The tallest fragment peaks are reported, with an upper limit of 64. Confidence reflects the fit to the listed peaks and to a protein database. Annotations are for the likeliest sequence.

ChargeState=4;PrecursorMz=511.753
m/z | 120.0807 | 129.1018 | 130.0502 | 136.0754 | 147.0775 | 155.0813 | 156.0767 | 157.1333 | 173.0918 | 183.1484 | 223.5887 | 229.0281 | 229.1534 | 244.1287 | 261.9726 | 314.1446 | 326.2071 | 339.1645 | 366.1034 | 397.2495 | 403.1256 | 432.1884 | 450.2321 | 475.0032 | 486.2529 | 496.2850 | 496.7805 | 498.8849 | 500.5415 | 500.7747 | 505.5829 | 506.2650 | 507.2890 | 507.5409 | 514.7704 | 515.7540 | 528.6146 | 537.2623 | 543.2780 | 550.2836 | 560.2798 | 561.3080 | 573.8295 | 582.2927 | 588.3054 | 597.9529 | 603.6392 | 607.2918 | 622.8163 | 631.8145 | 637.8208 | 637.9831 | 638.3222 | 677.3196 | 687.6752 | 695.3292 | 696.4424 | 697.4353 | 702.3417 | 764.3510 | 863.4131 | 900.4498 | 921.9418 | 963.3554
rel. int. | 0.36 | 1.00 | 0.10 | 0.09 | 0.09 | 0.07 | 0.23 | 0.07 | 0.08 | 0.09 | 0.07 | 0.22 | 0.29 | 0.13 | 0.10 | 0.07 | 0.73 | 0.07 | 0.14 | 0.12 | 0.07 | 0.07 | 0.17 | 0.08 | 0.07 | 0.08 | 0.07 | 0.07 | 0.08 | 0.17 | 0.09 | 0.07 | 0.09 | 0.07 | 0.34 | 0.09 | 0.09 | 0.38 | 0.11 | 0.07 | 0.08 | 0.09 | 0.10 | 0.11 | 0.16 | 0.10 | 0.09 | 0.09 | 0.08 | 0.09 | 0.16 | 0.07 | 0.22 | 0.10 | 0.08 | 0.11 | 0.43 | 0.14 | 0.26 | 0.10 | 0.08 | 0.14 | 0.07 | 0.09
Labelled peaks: 450.23: y4, 537.26: y5 +S, 695.33: y7 +GT, 514.77: b9^2, 588.31: b10^2 +F, 631.81: b11^2 +S, 677.32: y7-18, 339.16: y7-18^2, 764.35: y8-18, 863.41: y16-18^2, 397.25: b4-17, 506.27: b9-17^2, 622.82: b11-18^2, 120.08: immonium F
ID: KTALVERDDFSSGTSSRST
Certainty: highly likely, 90%
Monoisotopic mass: 2042.9869 Da | Intensity explained: 24% | Cleavages seen: 6 of 18 | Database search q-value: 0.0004 | Neutral mass: 2042.983 Da | Order taken from the database: K1-D9, G13-T14, S16-T19

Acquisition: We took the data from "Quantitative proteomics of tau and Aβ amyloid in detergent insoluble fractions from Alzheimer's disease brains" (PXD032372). Derived from Homo sapiens. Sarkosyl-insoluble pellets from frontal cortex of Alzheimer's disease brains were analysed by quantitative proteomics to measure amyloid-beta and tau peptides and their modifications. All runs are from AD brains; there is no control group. The sample: material: frontal cortex; clinical group: Alzheimer's disease. Protein cleavage by Lys-N. Acquisition details: instrument Orbitrap Eclipse, fragmentation HCD.